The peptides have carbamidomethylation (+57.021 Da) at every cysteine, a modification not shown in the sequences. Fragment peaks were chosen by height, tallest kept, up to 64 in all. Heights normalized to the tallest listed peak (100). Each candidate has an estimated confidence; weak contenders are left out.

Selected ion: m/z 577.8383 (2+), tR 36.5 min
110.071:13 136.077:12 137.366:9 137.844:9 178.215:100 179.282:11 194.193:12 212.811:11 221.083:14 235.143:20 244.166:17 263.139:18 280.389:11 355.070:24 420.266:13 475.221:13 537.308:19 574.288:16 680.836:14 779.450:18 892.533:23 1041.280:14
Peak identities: 892.533 y7; 235.143 a2; 537.308 y5; 779.450 y6; 263.139 b2; 244.166 y2; 110.071 imm H; 136.077 imm Y
Top candidate: VYLK(+114.04)GVHPK, 0.99
Modifications: a diglycine remnant of ubiquitin on K4
Elemental formula: C54H87N15O13
Mass error: +1.1 ppm
Intensity explained: 34%
Cleavages seen: 4 of 8
Protein match: NADH-cytochrome b5 reductase 1 (CYB5R1, Q9UHQ9)
Location: 116-124
Species: Homo sapiens
Precursor neutral mass: 1153.662 Da

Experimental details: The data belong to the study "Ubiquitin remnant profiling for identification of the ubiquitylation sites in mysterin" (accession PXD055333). Species of origin: Homo sapiens. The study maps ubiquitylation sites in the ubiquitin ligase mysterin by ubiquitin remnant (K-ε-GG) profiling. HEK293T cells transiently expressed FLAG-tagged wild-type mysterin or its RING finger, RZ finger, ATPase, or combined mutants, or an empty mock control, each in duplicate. Recorded for this sample: strain: HEK293T; material: cells; genotype: mysterin RING finger mutant (H4014N) overexpression; extract: K-ε-GG ubiquitin remnant peptide enrichment. The enzyme used for digestion was trypsin. Acquired on Orbitrap Fusion Lumos with HCD.